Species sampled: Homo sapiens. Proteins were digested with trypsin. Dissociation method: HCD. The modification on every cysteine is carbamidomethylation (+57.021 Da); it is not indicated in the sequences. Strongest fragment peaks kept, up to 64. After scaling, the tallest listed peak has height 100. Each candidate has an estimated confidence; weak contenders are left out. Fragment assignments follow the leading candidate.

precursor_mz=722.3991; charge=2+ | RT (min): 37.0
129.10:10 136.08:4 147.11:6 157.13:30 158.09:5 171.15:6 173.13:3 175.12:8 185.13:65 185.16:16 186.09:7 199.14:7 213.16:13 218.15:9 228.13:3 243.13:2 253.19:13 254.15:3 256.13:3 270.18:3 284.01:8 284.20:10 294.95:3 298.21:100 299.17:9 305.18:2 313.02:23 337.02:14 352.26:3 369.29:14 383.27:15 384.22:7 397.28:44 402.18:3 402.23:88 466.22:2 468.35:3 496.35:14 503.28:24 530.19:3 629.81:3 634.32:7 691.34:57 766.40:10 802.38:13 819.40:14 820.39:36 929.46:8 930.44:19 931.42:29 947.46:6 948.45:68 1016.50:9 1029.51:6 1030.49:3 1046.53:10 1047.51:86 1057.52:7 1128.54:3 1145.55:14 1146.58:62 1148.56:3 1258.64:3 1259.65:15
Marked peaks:
- 147.11: y1 +K
- 218.15: y2 +A
- 305.18: y3 +S
- 402.23: y4 +P
- 503.28: y5 +T
- 634.32: y6 +M
- 691.34: y7 +G
- 820.39: y8 +Q[+0.9840]
- 948.45: y9 +Q
- 1047.51: y10 +V
- 1146.58: y11 +V
- 1259.65: y12 +I
- 185.13: b2 +AL
- 298.21: b3 +I
- 397.28: b4 +V
- 496.35: b5 +V
- 129.10: y1-H2O
- 384.22: y4-H2O
- 802.38: y8-H2O
- 402.18: y8-NH3^2
- 930.44: y9-H2O
- 931.42: y9-NH3
- 466.22: y9-NH3^2
- 1029.51: y10-H2O
- 1030.49: y10-NH3
- 157.13: a2
- 369.29: a4
- 468.35: a5
- 171.15: internal VV-CO
- 185.16: internal IV-CO
- 199.14: internal VV
- 213.16: internal IV
- 228.13: internal VQ
- 256.13: internal PSA
Best hit: ALIVVQQ[+0.9840]GMTPSAK - 0.65 / ALIVVQ[+0.9840]QGMTPSAK - 0.35
Protein: DNA-directed RNA polymerases I, II, and III subunit RPABC1 (POLR2E, P19388)
Protein positions: 102-115
Taxon: Homo sapiens